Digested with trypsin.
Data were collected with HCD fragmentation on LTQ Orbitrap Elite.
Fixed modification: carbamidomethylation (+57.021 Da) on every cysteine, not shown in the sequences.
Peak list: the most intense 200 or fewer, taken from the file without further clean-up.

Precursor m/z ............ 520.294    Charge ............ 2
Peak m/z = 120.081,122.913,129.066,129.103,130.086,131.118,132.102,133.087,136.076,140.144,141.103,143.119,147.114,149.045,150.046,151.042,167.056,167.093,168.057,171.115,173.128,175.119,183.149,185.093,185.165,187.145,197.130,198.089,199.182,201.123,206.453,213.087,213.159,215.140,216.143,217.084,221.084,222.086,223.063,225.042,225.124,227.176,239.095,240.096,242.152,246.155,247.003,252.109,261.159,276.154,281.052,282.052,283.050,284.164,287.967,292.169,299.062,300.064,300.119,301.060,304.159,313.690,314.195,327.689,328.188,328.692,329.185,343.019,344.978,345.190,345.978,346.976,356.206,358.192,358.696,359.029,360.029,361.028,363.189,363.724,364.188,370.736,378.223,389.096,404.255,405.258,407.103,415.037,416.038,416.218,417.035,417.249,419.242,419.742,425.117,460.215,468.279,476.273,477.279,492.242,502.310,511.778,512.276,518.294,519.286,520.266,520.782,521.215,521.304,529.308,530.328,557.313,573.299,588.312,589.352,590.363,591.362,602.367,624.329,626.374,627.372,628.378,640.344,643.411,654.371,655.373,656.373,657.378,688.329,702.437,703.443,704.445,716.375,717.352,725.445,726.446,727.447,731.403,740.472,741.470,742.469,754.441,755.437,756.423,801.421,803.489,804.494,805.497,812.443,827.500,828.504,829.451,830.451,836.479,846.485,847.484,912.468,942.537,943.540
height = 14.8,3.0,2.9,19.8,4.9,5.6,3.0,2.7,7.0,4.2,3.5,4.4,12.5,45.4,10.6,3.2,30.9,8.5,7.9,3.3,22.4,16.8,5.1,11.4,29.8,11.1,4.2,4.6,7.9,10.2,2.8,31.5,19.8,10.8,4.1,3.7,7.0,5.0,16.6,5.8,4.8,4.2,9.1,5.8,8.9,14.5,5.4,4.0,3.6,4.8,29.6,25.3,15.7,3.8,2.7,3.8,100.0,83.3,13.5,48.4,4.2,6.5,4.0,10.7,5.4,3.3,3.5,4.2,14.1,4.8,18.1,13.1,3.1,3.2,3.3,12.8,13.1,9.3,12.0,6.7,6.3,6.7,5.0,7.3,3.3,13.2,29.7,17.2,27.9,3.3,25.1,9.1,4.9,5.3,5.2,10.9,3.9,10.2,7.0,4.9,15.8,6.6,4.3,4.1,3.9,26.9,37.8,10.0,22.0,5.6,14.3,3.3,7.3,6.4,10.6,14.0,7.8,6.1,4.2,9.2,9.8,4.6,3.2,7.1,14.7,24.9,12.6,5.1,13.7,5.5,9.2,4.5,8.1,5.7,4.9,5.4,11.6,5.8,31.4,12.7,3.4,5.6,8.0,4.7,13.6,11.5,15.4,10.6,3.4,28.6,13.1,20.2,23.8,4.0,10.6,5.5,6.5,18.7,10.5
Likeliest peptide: PDSPIILER
P(correct): 0.90
Next best: -
Chemical formula: C46H78N12O15 | Bonds covered: 8 of 8
Explained peaks: 175.12 y1 | 185.09 a2 | 213.09 b2 | 300.12 b3 | 304.16 y2 | 370.74 y6^2+ | 417.25 y3 | 492.24 b5-H2O | 511.78 prec-NH3^2+ | 512.28 prec-NH3^2+ isotope | 530.33 y4 | 643.41 y5 | 740.47 y6 | 741.47 y6 isotope | 742.47 y6 2nd isotope | 827.50 y7 | 828.50 y7 isotope | 942.54 y8 | 943.54 y8 isotope